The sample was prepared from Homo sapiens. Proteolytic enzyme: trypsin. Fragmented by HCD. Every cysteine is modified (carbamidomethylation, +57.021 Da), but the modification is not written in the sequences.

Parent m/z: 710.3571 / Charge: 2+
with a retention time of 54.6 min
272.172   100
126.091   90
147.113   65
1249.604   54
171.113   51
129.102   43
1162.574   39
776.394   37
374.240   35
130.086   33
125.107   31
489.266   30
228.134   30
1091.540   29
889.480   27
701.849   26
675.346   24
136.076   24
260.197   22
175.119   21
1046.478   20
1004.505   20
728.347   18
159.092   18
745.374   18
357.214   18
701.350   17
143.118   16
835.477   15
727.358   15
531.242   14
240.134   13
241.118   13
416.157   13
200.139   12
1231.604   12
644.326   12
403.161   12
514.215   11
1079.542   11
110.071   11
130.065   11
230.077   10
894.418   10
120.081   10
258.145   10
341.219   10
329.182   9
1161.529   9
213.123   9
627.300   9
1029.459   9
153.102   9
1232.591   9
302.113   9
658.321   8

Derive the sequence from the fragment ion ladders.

The precursor ion at m/z 710.3571 carries charge 2+, so its neutral mass is 1418.700 Da.

The y series is read from the C-terminus and starts from water plus a proton (19.018):
y1 147.113: +128.095 = K
y2 260.197: +113.084 = L/I
y3 374.240: +114.043 = N
y4 489.266: +115.026 = D
y5 675.346: +186.080 = W
y6 776.394: +101.048 = T
y7 889.480: +113.086 = L/I
y8 1004.505: +115.025 = D
y9 1091.540: +87.035 = S
y10 1162.574: +71.034 = A
y11 1249.604: +87.030 = S
From the final y ion to the whole peptide (MH+): 170.10 = perhaps A + V, or G + L/I (order unknown)

b fragments, read from the N-terminus, starting with one proton (1.007):
b 171.113: +170.106 = perhaps A + V, or G + L/I (order unknown)
b 258.145: +87.032 = S
b 329.182: +71.037 = A
b 531.242: +202.060 = perhaps A + M, or D + S (order unknown)
b 644.326: +113.084 = L/I
b 745.374: +101.048 = T
b 1046.478: +301.104 = perhaps D + W (order unknown)
What remains between the final b ion and the whole peptide (MH+, less water)? 355.22 = an open gap

What the steps support is [170.106]SASDLTWDNLK; they leave the rest open. I and L are not distinguished.

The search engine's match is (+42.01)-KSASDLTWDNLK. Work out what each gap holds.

Gap 170.106 -> (+42.01)-K (170.106)
Whole peptide: calculated 1418.704 Da, measured 1418.700.

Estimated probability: 99%
Fragment annotation:
y1-H2O: 129.102
y1-NH3: 130.086
a1: 143.118
y1: 147.113
W immonium: 159.092
b1: 171.113
internal NL-CO: 200.139
internal NL: 228.134
internal DN: 230.077
b2-H2O: 240.134
b2-NH3: 241.118
b2: 258.145
y2: 260.197
internal WD: 302.113
b3: 329.182
y3-NH3: 357.214
y3: 374.240
internal TWD: 403.161
internal WDN: 416.157
y4: 489.266
b5-NH3: 514.215
b5: 531.242
b6-NH3: 627.300
b6: 644.326
y5-NH3: 658.321
y5: 675.346
precursor-H2O(2+): 701.350
precursor-NH3(2+): 701.849
b7-H2O: 727.358
b7-NH3: 728.347
b7: 745.374
y6: 776.394
y7: 889.480
y8: 1004.505
b9-NH3: 1029.459
b9: 1046.478
y9: 1091.540
y10: 1162.574
y11-H2O: 1231.604
y11-NH3: 1232.591
y11: 1249.604